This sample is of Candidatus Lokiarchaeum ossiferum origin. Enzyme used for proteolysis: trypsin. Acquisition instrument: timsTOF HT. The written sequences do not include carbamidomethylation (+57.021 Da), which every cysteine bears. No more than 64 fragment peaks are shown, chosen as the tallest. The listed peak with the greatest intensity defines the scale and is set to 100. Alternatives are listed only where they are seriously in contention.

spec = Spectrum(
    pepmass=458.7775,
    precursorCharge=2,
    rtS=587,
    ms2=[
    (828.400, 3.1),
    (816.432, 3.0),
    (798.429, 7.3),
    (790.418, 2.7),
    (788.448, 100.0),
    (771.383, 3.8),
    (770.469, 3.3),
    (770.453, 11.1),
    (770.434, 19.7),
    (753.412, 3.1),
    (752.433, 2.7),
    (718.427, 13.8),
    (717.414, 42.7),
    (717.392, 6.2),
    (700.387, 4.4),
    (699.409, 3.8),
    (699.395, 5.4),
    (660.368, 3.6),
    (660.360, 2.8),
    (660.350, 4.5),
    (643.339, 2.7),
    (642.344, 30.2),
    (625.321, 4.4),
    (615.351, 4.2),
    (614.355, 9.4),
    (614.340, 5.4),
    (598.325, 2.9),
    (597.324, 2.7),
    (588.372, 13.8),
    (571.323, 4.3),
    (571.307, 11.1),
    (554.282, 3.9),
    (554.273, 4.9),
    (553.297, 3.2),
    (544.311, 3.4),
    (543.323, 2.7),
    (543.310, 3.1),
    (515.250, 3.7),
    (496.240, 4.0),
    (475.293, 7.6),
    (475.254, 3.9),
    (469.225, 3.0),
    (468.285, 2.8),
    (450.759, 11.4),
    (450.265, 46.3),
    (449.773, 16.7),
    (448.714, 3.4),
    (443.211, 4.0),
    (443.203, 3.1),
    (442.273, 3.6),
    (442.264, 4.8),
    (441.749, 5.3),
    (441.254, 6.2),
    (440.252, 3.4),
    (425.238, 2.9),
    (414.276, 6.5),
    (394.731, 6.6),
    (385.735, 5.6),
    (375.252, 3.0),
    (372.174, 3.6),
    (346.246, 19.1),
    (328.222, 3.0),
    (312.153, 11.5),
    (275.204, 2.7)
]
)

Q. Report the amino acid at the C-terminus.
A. Lysine, symbol K.

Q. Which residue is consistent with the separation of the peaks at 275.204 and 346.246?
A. Here the gap is 71.042, a match for alanine (A) with its residue mass of 71.037.

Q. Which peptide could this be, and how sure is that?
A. KAELEAKK
Conf.: confident, 99%

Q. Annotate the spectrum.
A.
y2 275.20
b3-NH3 312.15
y3 346.25
internal-ELE 372.17
y7 2+ 394.73
b4-NH3 425.24
b4 442.26
internal-AELE 443.21
parent-H2O 2+ 449.77
parent-NH3 2+ 450.27
y4 475.29
a5 543.31
b5-H2O 553.30
b5-NH3 554.28
b5 571.31
y5 588.37
b6-NH3 625.32
b6 642.34
y6-H2O 699.41
y6-NH3 700.39
y6 717.41
b7-H2O 752.43
b7-NH3 753.41
b7 770.43
y7 788.45

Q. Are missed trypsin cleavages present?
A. 2, on the C-terminal side of K1 and K7.